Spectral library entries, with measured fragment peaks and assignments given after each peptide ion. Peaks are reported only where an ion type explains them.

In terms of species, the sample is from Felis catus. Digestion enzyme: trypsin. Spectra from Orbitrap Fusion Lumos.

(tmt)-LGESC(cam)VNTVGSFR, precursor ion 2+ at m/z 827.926
230.17: 1.000 [cleaved tag]
1312.58: 0.576 [y12]
1126.52: 0.361 [y10]
343.25: 0.356 [b1]
315.26: 0.316 [a1]
1090.52: 0.273 [b8]
875.44: 0.226 [b6]
989.48: 0.224 [b7]
175.12: 0.215 [y1]
529.32: 0.213 [b3]
819.41: 0.209 [p-NH3^2]
776.38: 0.181 [b5]
818.92: 0.180 [p-H2O^2]
616.35: 0.135 [b4]
120.08: 0.127 [imm. F]
449.21: 0.126 [y4-NH3]
1039.49: 0.119 [y9]
780.39: 0.117 [y7]
466.24: 0.111 [y4]
666.35: 0.110 [y6]
748.38: 0.108 [a5]
861.44: 0.105 [y8-H2O]
847.45: 0.098 [a6]
400.27: 0.092 [b2]
Certainty: confident

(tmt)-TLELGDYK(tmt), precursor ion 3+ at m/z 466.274
573.35: 1.000 [b3]
376.28: 0.944 [y1]
136.08: 0.395 [imm. Y]
539.34: 0.387 [y2]
230.17: 0.361 [cleaved tag]
444.30: 0.231 [b2]
711.39: 0.222 [y4]
858.48: 0.214 [b6]
545.35: 0.213 [a3]
654.36: 0.179 [y3]
743.45: 0.167 [b5]
331.22: 0.166 [b1]
693.38: 0.115 [y4-H2O]
416.31: 0.103 [a2]
686.44: 0.087 [b4]
102.05: 0.079 [imm. E]
Certainty: confident

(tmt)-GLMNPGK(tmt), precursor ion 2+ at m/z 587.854
530.35: 1.000 [y3]
645.36: 0.676 [b4]
230.17: 0.562 [cleaved tag]
400.28: 0.360 [b2]
644.39: 0.308 [y4]
531.31: 0.303 [b3]
287.19: 0.239 [b1]
775.43: 0.235 [y5]
372.28: 0.234 [a2]
579.34: 0.220 [p-NH3^2]
376.28: 0.203 [y1]
617.36: 0.111 [a4]
799.43: 0.088 [b6]
503.32: 0.087 [a3]
433.30: 0.076 [y2]
627.37: 0.073 [y4-NH3]
888.52: 0.067 [y6]
742.41: 0.057 [b5]
578.85: 0.053 [p-H2O^2]
259.20: 0.047 [a1]
104.05: 0.015 [imm. M]
Certainty: confident

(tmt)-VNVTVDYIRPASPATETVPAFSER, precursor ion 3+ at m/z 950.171
997.01: 1.000 [y18^2 13C]
857.49: 0.724 [b6]
996.51: 0.710 [y18^2]
1261.14: 0.634 [y23^2 13C]
230.17: 0.482 [cleaved tag]
175.12: 0.358 [y1]
329.24: 0.281 [b1]
1560.77: 0.274 [y15 13C]
1559.76: 0.261 [y15]
706.35: 0.256 [y6]
1023.05: 0.254 [b17^2 13C]
944.50: 0.251 [p-NH3^3]
645.37: 0.246 [b9^2]
1154.58: 0.237 [y21^2 13C]
443.28: 0.221 [b2]
1260.63: 0.220 [y23^2]
301.24: 0.203 [a1]
1304.64: 0.199 [y12]
136.08: 0.171 [imm. Y]
1020.56: 0.167 [b7]
1022.55: 0.159 [b17^2]
1072.08: 0.155 [b18^2]
906.47: 0.147 [y8]
972.02: 0.144 [b16^2]
1204.12: 0.143 [y22^2 13C]
689.32: 0.140 [y6-NH3]
542.35: 0.138 [b3]
643.40: 0.136 [b4]
169.10: 0.134 [int PA]
1054.53: 0.121 [y19^2 13C]
1136.56: 0.120 [y10]
514.35: 0.120 [a3]
1154.08: 0.115 [y21^2]
742.46: 0.105 [b5]
944.17: 0.094 [p-H2O^3]
1272.71: 0.093 [b9-NH3]
1133.64: 0.083 [b8]
1013.54: 0.082 [b17-H2O^2]
1054.03: 0.080 [y19^2]
1203.61: 0.079 [y22^2]
772.93: 0.073 [b12^2]
805.42: 0.072 [y7]
1391.67: 0.072 [y13]
1063.08: 0.068 [b18-H2O^2]
1035.50: 0.063 [y9]
988.01: 0.061 [y18-NH3^2]
Certainty: confident

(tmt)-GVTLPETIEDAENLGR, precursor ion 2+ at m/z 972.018
487.31: 1.000 [b3]
659.34: 0.750 [y6]
600.39: 0.694 [b4]
1343.64: 0.494 [y12]
386.26: 0.457 [b2]
230.17: 0.415 [cleaved tag]
287.19: 0.310 [b1]
572.40: 0.280 [a4]
358.26: 0.272 [a2]
963.51: 0.264 [p-NH3^2]
459.27: 0.185 [y4]
175.12: 0.155 [y1]
582.38: 0.139 [b4-H2O]
774.37: 0.133 [y7]
469.30: 0.115 [b3-H2O]
927.53: 0.110 [b7]
826.48: 0.109 [b6]
442.24: 0.077 [y4-NH3]
1117.54: 0.072 [y10]
685.30: 0.071 [int PETIED]
328.15: 0.068 [int PET]
158.09: 0.068 [y1-NH3]
1040.62: 0.066 [b8]
459.31: 0.064 [a3]
1326.62: 0.064 [y12-NH3]
232.14: 0.062 [y2]
1456.71: 0.061 [y13]
1284.69: 0.060 [b10]
259.20: 0.057 [a1]
1557.77: 0.053 [y14]
1246.59: 0.045 [y11]
Certainty: confident